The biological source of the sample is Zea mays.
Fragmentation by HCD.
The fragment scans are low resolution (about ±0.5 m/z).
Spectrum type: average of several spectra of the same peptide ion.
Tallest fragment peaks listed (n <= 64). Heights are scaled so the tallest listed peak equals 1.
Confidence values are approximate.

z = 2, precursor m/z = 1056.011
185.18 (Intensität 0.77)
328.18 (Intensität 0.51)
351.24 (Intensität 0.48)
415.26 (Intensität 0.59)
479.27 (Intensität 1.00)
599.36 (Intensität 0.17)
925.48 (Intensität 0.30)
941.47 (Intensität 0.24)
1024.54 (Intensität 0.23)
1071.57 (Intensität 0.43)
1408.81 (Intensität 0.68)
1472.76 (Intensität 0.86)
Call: VLDTPIAENSFTGMGVGAGM(ox)K, probability 90%
Mods: oxidation on M20
Molecular formula: C90H147N23O31S2
Explained intensity: 70%
Backbone bonds with an ion: 5 of 20
Stretches of unproven order: V1-D3, T4-I6, A7-S10, F11-V16, G17-A18, G19-K21
What each peak is: y5 = 479.27; y15 = 1472.76; a2 = 185.18; b3 = 328.18; y3 = 351.24; y11 = 1071.57; a9 = 925.48